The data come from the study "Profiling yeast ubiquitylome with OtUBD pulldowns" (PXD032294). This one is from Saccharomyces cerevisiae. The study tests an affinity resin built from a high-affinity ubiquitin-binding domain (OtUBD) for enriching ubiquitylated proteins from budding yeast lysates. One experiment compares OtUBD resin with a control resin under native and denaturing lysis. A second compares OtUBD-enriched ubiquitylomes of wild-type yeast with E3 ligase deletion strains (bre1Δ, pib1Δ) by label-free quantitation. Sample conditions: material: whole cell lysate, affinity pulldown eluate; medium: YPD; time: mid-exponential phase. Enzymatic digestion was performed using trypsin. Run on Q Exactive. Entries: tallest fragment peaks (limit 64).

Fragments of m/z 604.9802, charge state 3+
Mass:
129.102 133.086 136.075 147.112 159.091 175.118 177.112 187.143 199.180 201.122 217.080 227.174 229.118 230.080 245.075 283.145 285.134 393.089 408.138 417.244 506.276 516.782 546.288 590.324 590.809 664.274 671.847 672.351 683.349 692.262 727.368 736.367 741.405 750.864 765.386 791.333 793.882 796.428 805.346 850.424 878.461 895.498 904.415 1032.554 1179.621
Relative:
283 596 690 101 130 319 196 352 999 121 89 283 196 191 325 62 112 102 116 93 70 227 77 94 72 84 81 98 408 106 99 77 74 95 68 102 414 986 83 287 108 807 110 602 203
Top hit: ILDEYFHVLHELER
Confidence in the match: very high
Explained intensity: 71%
Bond coverage: 12 of 13
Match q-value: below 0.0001
Fragment annotation: 136.075 Y immonium, 175.118 y1, 199.180 a2, 201.122 internal-LD-CO, 217.080 internal-DE-CO, 227.174 b2, 229.118 internal-LD, 245.075 internal-DE, 285.134 internal-FH, 408.138 internal-DEY, 417.244 y3, 516.782 y8(2+), 546.288 y4, 671.847 y10(2+), 672.351 y10(2+) isotope, 683.349 y5, 727.368 y11-H2O(2+), 736.367 y11(2+), 793.882 y12(2+), 796.428 y6, 850.424 y13(2+), 895.498 y7, 1032.554 y8, 1179.621 y9